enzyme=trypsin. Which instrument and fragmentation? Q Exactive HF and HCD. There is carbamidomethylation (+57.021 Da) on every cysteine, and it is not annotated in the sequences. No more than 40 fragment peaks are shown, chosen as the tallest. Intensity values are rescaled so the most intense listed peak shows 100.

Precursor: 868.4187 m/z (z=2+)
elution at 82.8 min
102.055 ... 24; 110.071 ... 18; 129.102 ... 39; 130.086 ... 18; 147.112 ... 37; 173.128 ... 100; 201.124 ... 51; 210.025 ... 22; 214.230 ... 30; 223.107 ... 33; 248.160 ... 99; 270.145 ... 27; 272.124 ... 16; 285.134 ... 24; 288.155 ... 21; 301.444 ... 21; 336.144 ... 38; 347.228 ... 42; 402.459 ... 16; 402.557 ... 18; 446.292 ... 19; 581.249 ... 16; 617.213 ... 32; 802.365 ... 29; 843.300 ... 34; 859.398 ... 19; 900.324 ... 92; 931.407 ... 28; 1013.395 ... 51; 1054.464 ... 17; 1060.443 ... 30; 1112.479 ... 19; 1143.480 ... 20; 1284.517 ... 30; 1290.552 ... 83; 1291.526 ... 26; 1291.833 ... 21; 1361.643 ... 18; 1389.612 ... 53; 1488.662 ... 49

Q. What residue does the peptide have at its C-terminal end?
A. K (lysine).

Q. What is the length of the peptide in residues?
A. The peptide is 14 residues long.

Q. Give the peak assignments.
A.
y1	147.112
y2	248.160
y3	347.228
y4	446.292
b6	802.365
b7	931.407
b8	1060.443
b9^2+	581.249
b10	1290.552
b11	1389.612
b12	1488.662
y1-H2O	129.102
y1-NH3	130.086
b9-H2O	1143.480
parent-H2O^2+	859.398
E immonium	102.055

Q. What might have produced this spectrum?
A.
1) [Gln->pyro-Glu]-QERYEIEETEVVTK | 99%

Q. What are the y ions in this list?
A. y1, y2, y3 and y4.

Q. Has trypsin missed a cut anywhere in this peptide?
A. The number of missed sites is 1: after R3.

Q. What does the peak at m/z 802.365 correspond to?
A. The ion at m/z 802.365 is b6, corresponding to the first 6 residues (QERYEI), charge 1+.

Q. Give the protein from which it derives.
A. Caldesmon 1 (CALD1, A0A8D0S0Y4), residues 227 to 240 (not unique: other genes encoding it, 22).